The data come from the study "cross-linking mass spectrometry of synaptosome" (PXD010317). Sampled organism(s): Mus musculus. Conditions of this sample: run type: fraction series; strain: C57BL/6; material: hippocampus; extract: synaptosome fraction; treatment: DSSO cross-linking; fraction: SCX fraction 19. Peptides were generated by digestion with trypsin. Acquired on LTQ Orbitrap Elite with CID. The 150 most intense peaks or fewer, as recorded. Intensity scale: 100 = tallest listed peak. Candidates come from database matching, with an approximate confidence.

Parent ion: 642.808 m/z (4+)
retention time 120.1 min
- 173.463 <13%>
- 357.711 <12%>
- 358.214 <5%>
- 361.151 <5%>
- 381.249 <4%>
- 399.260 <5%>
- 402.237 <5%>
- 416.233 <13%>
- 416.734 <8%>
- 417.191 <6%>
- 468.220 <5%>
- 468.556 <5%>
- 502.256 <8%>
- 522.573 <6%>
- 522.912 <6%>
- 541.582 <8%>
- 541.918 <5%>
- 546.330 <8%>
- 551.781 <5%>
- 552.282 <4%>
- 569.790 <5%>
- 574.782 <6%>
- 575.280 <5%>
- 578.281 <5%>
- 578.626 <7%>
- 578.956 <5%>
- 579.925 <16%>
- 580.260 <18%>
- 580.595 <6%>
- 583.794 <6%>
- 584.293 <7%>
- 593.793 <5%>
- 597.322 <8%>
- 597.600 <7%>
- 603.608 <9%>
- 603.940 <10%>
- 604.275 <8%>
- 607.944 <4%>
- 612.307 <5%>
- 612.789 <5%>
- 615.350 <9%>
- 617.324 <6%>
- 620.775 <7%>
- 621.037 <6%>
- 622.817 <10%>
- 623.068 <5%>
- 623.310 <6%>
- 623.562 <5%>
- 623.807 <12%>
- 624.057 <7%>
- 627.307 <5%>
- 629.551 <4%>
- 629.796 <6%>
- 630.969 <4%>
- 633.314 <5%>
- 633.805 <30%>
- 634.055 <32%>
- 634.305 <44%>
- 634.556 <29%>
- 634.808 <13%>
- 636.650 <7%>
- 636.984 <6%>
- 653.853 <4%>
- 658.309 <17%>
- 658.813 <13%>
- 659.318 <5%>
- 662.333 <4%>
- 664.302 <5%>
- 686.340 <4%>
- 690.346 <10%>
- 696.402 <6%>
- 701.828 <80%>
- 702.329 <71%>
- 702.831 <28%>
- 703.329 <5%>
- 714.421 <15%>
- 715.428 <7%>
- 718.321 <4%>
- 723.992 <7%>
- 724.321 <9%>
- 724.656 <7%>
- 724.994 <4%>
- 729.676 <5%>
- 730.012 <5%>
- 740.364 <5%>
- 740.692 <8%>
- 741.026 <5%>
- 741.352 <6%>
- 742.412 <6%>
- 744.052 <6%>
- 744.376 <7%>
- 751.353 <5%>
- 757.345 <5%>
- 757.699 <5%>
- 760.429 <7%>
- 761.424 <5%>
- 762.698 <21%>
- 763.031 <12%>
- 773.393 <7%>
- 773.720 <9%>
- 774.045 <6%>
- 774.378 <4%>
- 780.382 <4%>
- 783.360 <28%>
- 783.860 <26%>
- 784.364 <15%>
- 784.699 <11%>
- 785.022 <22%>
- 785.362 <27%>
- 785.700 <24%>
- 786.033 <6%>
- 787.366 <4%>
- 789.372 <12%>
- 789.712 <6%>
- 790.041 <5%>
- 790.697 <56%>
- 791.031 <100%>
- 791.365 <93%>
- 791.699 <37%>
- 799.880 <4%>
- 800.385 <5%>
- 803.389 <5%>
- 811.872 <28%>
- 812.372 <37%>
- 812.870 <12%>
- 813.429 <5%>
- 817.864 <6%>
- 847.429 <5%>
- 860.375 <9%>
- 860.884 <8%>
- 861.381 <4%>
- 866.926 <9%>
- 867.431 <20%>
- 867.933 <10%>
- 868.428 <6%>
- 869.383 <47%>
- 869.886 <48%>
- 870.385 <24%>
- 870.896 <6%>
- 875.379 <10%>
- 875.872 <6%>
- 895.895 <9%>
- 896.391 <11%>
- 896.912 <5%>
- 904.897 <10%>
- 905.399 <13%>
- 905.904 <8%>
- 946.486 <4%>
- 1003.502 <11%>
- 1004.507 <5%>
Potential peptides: {"VVTVFS[+27.9949]VADGYSENNVFYGHHAK": "very low"}
Precursor neutral mass: 2567.203 Da
Annotation: 381.249 b4-H2O, 399.260 b4, 468.220 y12^3+, 468.556 y12^3+ 13C, 522.573 y13^3+, 522.912 y13^3+ 13C, 541.582 y14^3+, 541.918 y14^3+ 13C, 546.330 b5, 579.925 y15^3+, 580.260 y15^3+ 13C, 580.595 y15^3+ 13C2, 593.793 y10^2+, 603.608 y16^3+, 603.940 y16^3+ 13C, 604.275 y16^3+ 13C2, 658.309 y11^2+, 658.813 y11^2+ 13C, 659.318 y11^2+ 13C2, 701.828 y12^2+, 702.329 y12^2+ 13C, 702.831 y12^2+ 13C2, 703.329 y12^2+ 13C3, 723.992 y19^3+, 724.321 y19^3+ 13C, 724.656 y19^3+ 13C2, 724.994 y19^3+ 13C3, 742.412 b7-H2O, 760.429 b7, 783.360 y13^2+, 783.860 y13^2+ 13C, 784.364 y13^2+ 13C2, 790.697 y21^3+, 791.031 y21^3+ 13C, 791.365 y21^3+ 13C2, 791.699 y21^3+ 13C3, 811.872 y14^2+, 812.372 y14^2+ 13C, 812.870 y14^2+ 13C2, 860.375 y15-H2O^2+, 860.884 y15-H2O^2+ 13C, 861.381 y15-H2O^2+ 13C2, 869.383 y15^2+, 869.886 y15^2+ 13C, 870.385 y15^2+ 13C2, 895.895 y16-H2O^2+, 896.391 y16-NH3^2+, 904.897 y16^2+, 905.399 y16^2+ 13C, 905.904 y16^2+ 13C2, 946.486 b9, 1003.502 b10, 1004.507 b10 13C